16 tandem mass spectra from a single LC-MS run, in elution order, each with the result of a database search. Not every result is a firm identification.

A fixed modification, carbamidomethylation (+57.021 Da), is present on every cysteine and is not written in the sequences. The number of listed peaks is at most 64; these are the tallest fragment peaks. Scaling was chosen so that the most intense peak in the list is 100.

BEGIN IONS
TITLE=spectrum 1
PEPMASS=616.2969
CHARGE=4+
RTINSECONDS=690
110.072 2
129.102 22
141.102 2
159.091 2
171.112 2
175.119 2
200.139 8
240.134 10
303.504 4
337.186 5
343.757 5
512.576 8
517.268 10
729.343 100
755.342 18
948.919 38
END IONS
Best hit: AKPAAKPTWQGEESHDPDAAAER
Assignment confidence: about even, 60%
Lower-ranked matches: n/a
Assigned peaks: 175.119 -> y1 | 517.268 -> y5 | 729.343 -> y7 | 200.139 -> b2 | 240.134 -> PAA internal | 110.072 -> Imm-H | 159.091 -> Imm-W

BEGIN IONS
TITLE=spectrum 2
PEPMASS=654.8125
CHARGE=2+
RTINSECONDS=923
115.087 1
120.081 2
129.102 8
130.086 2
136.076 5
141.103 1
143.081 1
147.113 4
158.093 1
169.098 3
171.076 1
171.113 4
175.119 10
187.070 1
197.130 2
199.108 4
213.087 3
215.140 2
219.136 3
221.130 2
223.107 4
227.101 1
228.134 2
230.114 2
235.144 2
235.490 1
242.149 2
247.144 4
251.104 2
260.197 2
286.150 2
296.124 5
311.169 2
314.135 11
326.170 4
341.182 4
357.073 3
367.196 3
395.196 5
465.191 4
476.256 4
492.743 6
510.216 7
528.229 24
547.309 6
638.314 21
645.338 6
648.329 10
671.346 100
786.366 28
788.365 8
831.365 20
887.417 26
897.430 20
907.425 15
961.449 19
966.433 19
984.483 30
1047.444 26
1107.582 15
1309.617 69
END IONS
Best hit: [Gln->pyro-Glu]-QNVPTDPAEAQR
Assignment confidence: highly likely, 90%
Lower-ranked matches: n/a
Assigned peaks: 175.119 -> y1 | 671.346 -> y6 | 786.366 -> y7 | 887.417 -> y8 | 984.483 -> y9 | 492.743 -> y9^2 | 158.093 -> y1-NH3 | 286.150 -> y2-NH3 | 788.365 -> b8-H2O | 296.124 -> PTD-H2O internal | 311.169 -> NVP internal | 314.135 -> PTD internal

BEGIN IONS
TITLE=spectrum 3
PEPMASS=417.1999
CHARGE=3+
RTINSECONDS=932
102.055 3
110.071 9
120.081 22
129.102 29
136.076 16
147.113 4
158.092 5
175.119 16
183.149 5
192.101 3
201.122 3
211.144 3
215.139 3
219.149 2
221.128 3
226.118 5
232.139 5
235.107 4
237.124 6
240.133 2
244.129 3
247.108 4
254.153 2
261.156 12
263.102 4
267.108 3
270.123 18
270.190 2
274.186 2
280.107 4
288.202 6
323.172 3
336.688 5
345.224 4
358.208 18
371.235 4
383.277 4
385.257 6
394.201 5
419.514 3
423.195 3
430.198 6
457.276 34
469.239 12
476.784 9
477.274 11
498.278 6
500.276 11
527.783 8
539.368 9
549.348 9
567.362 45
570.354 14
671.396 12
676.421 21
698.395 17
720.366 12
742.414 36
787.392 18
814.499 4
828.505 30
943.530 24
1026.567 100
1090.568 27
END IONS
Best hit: EWFDGKEPNK
Assignment confidence: highly likely, 90%
Lower-ranked matches: n/a
Assigned peaks: 147.113 -> y1 | 261.156 -> y2 | 358.208 -> y3 | 244.129 -> y4^2 | 336.688 -> y6^2 | 787.392 -> y7 | 394.201 -> y7^2 | 129.102 -> y1-H2O | 469.239 -> y4-H2O | 102.055 -> a1 | 120.081 -> Imm-F

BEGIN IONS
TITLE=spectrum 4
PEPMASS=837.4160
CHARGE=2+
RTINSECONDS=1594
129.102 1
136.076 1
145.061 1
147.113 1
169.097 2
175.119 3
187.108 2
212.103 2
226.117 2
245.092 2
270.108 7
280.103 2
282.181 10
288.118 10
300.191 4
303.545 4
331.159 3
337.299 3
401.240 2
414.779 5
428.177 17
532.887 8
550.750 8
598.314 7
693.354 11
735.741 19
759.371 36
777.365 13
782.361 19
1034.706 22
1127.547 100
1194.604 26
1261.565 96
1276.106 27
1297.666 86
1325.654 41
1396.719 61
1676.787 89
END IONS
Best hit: VSLINNDRPNAMVGSS
Assignment confidence: highly likely, 90%
Lower-ranked matches: n/a
Assigned peaks: 1261.565 -> y12 | 187.108 -> b2 | 300.191 -> b3 | 1194.604 -> b11 | 1325.654 -> b12 | 331.159 -> y4-H2O | 169.097 -> b2-H2O | 282.181 -> b3-H2O | 1297.666 -> a12

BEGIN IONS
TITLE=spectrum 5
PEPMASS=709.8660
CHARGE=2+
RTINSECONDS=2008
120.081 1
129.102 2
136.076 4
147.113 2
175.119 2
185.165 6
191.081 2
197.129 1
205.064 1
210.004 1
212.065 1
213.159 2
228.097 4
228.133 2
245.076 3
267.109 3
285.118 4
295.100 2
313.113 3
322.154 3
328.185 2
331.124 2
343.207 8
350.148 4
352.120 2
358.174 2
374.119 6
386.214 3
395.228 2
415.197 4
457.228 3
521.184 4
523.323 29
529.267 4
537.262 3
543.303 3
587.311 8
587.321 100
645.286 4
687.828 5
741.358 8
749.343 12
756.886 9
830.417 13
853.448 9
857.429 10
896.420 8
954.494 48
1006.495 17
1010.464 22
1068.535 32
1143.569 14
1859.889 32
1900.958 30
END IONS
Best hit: IVDEEFVPPVM[Oxidation]K
Assignment confidence: highly likely, 90%
Lower-ranked matches: n/a
Assigned peaks: 147.113 -> y1 | 587.321 -> y5 | 213.159 -> b2 | 328.185 -> b3 | 457.228 -> b4 | 129.102 -> y1-H2O | 523.323 -> y5-CH4SO | 185.165 -> a2 | 374.119 -> DEE internal | 521.184 -> DEEF internal | 120.081 -> Imm-F

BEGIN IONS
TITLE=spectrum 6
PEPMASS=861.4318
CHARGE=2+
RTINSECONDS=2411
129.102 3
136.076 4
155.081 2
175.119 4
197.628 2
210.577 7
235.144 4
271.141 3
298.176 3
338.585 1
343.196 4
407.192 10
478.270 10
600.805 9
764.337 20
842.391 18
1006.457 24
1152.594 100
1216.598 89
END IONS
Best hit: YVSGVPLLEQM[Oxidation]GEQR
Assignment confidence: highly likely, 90%
Lower-ranked matches: n/a
Assigned peaks: 175.119 -> y1 | 764.337 -> y6 | 1006.457 -> y8 | 1216.598 -> y10 | 407.192 -> b4 | 1152.594 -> y10-CH4SO | 235.144 -> a2 | 343.196 -> VSGV internal | 136.076 -> Imm-Y

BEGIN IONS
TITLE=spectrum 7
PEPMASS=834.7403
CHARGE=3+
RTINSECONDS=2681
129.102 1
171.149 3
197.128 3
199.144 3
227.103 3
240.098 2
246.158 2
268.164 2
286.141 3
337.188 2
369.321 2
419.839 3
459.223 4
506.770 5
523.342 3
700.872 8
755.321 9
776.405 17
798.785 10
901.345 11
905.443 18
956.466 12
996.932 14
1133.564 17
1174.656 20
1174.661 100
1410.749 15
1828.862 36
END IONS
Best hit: VVLTNM[Oxidation]PADHFQEVEAQTFPGR
Assignment confidence: about even, 60%
Lower-ranked matches: n/a
Assigned peaks: 776.405 -> y7 | 905.443 -> y8 | 1133.564 -> y10 | 1828.862 -> y16 | 199.144 -> b2 | 171.149 -> a2

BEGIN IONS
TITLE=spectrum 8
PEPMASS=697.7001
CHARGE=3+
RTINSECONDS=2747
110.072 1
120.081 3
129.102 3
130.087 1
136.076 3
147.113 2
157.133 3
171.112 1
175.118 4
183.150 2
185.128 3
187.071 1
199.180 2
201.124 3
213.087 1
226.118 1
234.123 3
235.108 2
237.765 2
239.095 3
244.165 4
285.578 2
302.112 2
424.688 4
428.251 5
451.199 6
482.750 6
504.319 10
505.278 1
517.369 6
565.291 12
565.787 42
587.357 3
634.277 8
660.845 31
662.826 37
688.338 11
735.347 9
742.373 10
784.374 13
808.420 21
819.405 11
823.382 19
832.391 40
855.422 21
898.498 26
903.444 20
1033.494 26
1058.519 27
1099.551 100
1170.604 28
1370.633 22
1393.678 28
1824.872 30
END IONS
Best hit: LASGGLWVHAPVAPTAECVR
Assignment confidence: highly likely, 90%
Lower-ranked matches: n/a
Assigned peaks: 175.118 -> y1 | 735.347 -> y6 | 832.391 -> y7 | 903.444 -> y8 | 1099.551 -> y10 | 1170.604 -> y11 | 185.128 -> b2 | 157.133 -> a2 | 244.165 -> a3 | 110.072 -> Imm-H

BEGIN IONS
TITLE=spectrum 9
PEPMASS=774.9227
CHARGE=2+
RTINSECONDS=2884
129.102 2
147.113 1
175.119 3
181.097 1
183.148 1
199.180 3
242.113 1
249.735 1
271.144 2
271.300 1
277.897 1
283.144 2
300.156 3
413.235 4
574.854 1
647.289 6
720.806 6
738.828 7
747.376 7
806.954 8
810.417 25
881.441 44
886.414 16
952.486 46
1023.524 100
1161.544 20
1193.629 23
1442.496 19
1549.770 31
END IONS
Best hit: LLEGIAAAGSYSQLR
Assignment confidence: almost certain, 99%
Lower-ranked matches: n/a
Assigned peaks: 175.119 -> y1 | 810.417 -> y7 | 881.441 -> y8 | 952.486 -> y9 | 1023.524 -> y10 | 1193.629 -> y12 | 413.235 -> b4 | 199.180 -> a2 | 300.156 -> LEG internal

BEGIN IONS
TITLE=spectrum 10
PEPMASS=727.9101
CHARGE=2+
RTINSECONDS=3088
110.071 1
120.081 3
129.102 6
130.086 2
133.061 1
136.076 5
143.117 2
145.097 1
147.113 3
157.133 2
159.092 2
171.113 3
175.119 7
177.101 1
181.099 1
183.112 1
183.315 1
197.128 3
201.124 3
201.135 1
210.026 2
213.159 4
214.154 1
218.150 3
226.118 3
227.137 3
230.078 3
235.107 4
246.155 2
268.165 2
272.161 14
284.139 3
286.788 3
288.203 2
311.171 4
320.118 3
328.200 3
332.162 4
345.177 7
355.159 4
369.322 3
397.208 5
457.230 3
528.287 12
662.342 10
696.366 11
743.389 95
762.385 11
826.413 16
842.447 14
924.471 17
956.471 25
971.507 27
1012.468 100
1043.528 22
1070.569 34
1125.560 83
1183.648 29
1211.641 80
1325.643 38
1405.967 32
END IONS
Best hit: TAVIVEVPALDAEK
Assignment confidence: highly likely, 90%
Lower-ranked matches: n/a
Assigned peaks: 147.113 -> y1 | 743.389 -> y7 | 842.447 -> y8 | 971.507 -> y9 | 1070.569 -> y10 | 1183.648 -> y11 | 272.161 -> b3 | 129.102 -> y1-H2O | 130.086 -> y1-NH3 | 145.097 -> a2 | 268.165 -> VPA internal | 397.208 -> EVPA internal

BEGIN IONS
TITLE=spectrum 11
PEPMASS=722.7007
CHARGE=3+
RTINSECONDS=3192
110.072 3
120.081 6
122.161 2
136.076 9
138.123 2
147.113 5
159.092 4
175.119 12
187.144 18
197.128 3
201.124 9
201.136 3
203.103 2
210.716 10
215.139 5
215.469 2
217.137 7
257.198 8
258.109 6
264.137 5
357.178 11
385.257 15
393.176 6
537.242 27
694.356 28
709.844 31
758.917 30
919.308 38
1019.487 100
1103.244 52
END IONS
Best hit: TIQLEYAEAKDCLQQSLR
Assignment confidence: about even, 60%
Lower-ranked matches: n/a
Assigned peaks: 175.119 -> y1 | 709.844 -> y12^2 | 215.139 -> b2 | 1019.487 -> b9 | 197.128 -> b2-H2O | 187.144 -> a2 | 136.076 -> Imm-Y

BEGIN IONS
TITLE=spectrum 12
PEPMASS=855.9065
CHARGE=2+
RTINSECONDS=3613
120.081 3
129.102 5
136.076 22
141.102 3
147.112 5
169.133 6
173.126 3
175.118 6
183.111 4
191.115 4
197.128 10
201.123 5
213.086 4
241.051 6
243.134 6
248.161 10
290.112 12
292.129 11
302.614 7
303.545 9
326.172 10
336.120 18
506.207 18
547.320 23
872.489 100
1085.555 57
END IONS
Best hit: DGYQVEM[Oxidation]PDIWLTK
Assignment confidence: highly likely, 90%
Lower-ranked matches: n/a
Assigned peaks: 147.112 -> y1 | 248.161 -> y2 | 547.320 -> y4 | 872.489 -> y7 | 336.120 -> b3 | 129.102 -> y1-H2O | 213.086 -> PD internal | 292.129 -> YQ internal | 326.172 -> PDI internal | 136.076 -> Imm-Y

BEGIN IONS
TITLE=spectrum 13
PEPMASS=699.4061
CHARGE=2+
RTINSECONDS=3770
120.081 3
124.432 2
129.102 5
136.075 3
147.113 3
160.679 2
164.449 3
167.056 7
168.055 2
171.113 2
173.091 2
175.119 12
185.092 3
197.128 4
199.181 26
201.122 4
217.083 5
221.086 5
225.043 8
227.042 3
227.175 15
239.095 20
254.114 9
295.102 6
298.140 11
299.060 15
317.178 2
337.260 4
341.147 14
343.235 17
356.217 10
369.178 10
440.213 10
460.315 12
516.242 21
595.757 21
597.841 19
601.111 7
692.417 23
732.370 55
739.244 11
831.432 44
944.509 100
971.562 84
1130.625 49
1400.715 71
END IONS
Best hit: IIEAPAEFALPVK
Assignment confidence: highly likely, 90%
Lower-ranked matches: n/a
Assigned peaks: 147.113 -> y1 | 343.235 -> y3 | 971.562 -> y9 | 227.175 -> b2 | 356.217 -> b3 | 129.102 -> y1-H2O | 199.181 -> a2 | 298.140 -> EAP internal | 369.178 -> EAPA internal | 120.081 -> Imm-F

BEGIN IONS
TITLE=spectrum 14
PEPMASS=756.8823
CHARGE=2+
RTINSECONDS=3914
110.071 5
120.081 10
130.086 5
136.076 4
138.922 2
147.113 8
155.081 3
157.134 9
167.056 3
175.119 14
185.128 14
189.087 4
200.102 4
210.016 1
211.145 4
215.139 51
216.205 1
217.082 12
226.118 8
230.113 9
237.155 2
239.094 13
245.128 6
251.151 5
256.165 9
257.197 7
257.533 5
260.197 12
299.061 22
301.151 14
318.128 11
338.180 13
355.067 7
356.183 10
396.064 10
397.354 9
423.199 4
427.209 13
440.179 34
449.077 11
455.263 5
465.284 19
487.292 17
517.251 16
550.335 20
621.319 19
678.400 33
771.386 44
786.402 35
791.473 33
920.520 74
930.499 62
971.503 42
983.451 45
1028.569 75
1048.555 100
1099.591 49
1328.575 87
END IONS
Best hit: TDTFQELQVLYR
Assignment confidence: highly likely, 90%
Lower-ranked matches: n/a
Assigned peaks: 175.119 -> y1 | 338.180 -> y2 | 550.335 -> y4 | 678.400 -> y5 | 791.473 -> y6 | 920.520 -> y7 | 217.082 -> b2 | 318.128 -> b3 | 189.087 -> a2 | 120.081 -> Imm-F | 136.076 -> Imm-Y

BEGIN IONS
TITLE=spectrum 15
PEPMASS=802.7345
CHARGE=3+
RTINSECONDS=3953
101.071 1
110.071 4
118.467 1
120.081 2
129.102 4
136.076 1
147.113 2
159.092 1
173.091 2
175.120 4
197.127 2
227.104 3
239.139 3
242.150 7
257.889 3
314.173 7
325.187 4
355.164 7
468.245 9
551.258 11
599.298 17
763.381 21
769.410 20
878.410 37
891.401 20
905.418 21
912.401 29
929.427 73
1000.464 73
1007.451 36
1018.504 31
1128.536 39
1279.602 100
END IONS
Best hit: IQVDVVPVGANGEQACAVNYFR
Assignment confidence: highly likely, 90%
Lower-ranked matches: n/a
Assigned peaks: 175.120 -> y1 | 599.298 -> y4 | 769.410 -> y6 | 929.427 -> y7 | 1000.464 -> y8 | 1128.536 -> y9 | 242.150 -> b2 | 912.401 -> y7-NH3 | 314.173 -> VDV internal | 325.187 -> PVGA internal | 101.071 -> Imm-Q | 120.081 -> Imm-F | 136.076 -> Imm-Y

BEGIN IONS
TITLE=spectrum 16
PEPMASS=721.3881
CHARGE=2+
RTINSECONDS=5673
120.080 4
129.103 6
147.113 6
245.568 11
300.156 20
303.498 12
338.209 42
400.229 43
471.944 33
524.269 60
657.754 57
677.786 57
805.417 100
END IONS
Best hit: [Gln->pyro-Glu]-QLLADLYEIPQR
Assignment confidence: highly likely, 90%
Lower-ranked matches: n/a
Assigned peaks: 400.229 -> y3 | 805.417 -> y6 | 338.209 -> b3 | 524.269 -> b5 | 300.156 -> LAD internal

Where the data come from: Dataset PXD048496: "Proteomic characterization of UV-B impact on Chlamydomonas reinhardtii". Derived from Chlamydomonas reinhardtii. The study examines how UV-B exposure changes the proteome of the green alga Chlamydomonas reinhardtii, with attention to photoprotection and light-harvesting complex proteins. Cells were exposed to UV-B or kept under a UV-B-blocking filter, both under dim white light, for 16 h, in three biological replicates each. Recorded for this sample: material: cells, membrane-enriched pellet; treatment: control (UV-B blocked); time: 16 h; medium: High Salt Medium. Peptides were generated by digestion with trypsin. Which instrument? Q Exactive HF.